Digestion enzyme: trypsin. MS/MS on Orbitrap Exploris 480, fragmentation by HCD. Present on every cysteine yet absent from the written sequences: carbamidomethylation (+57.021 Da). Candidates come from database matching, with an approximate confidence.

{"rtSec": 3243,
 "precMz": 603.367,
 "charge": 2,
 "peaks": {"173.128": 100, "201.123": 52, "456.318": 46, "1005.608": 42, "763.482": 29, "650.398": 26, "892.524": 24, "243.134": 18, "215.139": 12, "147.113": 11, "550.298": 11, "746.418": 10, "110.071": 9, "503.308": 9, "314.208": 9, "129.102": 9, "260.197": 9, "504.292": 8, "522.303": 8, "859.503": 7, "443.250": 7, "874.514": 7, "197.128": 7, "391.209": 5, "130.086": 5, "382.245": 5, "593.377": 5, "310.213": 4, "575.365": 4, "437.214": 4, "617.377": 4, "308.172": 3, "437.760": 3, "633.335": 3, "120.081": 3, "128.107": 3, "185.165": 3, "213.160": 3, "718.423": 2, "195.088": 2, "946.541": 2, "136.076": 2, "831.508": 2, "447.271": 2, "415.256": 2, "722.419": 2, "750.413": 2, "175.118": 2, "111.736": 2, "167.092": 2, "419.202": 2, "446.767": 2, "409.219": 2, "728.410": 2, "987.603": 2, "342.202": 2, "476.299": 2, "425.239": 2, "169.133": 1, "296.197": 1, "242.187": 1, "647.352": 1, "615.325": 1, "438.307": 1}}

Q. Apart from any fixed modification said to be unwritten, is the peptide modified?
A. No modification to report.

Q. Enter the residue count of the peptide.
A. Length: 11 residues.

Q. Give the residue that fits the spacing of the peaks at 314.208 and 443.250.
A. The match is glutamate (E): gap 129.042, residue mass 129.043.

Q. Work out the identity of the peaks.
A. y1 +K at 147.113; y2 +I at 260.197; y4 +PV at 456.318; y5 +H at 593.377; y6 +G at 650.398; y7 +I at 763.482; y7++ at 382.245; y8 +E at 892.524; y8++ at 446.767; y9 +L at 1005.608; y9++ at 503.308; b2 +TV at 201.123; b3 +L at 314.208; b4 +E at 443.250; b7 +IGH at 750.413; b9 +PV at 946.541; y1-H2O at 129.102; y1-NH3 at 130.086; y2-H2O at 242.187; y4-H2O at 438.307; y8-H2O at 874.514; y8-H2O++ at 437.760; y9-H2O at 987.603; b3-H2O at 296.197; b4-H2O at 425.239; a2 at 173.128; a4 at 415.256; a7 at 722.419; int GH-CO at 167.092; int PV-CO at 169.133; int VL-CO at 185.165; int GH at 195.088; int PV at 197.128; int VL at 213.160; int LE-CO at 215.139; int LE at 243.134; int IGH at 308.172; int PVI at 310.213; int VLE at 342.202; int GHPV at 391.209; int EIGH at 437.214; int HPVI at 447.271; immonium H at 110.071

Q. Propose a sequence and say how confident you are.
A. TVLEIGHPVIK
Probability correct: 99%

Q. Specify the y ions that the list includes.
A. y1, y2, y4, y5, y6, y7, y8 and y9.

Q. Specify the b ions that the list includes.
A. b2, b3, b4, b7 and b9.